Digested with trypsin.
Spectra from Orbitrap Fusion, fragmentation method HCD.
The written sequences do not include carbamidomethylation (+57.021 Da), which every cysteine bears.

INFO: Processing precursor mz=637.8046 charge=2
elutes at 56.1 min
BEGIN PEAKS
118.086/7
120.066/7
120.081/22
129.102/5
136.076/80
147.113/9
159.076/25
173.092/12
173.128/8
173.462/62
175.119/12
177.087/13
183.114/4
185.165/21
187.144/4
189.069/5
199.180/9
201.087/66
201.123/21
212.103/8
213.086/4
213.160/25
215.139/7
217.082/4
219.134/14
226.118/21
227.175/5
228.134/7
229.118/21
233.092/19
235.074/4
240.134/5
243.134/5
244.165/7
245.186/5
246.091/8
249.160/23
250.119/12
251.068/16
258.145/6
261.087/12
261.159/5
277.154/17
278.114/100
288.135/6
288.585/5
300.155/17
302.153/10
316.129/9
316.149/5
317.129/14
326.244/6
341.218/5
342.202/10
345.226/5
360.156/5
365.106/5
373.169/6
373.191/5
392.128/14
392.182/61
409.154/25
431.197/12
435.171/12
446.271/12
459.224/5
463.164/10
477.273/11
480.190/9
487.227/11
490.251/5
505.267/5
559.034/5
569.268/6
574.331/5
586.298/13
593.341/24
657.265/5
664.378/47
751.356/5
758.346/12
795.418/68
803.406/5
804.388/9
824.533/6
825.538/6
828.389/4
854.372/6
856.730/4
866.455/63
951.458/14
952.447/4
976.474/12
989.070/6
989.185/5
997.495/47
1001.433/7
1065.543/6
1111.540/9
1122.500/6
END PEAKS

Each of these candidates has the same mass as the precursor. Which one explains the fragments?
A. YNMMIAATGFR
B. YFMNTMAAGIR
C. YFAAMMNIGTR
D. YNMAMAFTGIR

Best fit: D

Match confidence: 0.99
Annotation: 175.119 y1; 345.226 y3; 446.271 y4; 593.341 y5; 664.378 y6; 795.418 y7; 866.455 y8; 997.495 y9; 1111.540 y10; 278.114 b2; 409.154 b3; 480.190 b4; 490.251 y9-H2O++; 261.087 b2-NH3; 392.128 b3-NH3; 463.164 b4-NH3; 250.119 a2; 317.129 internal NMA; 120.081 imm F; 136.076 imm Y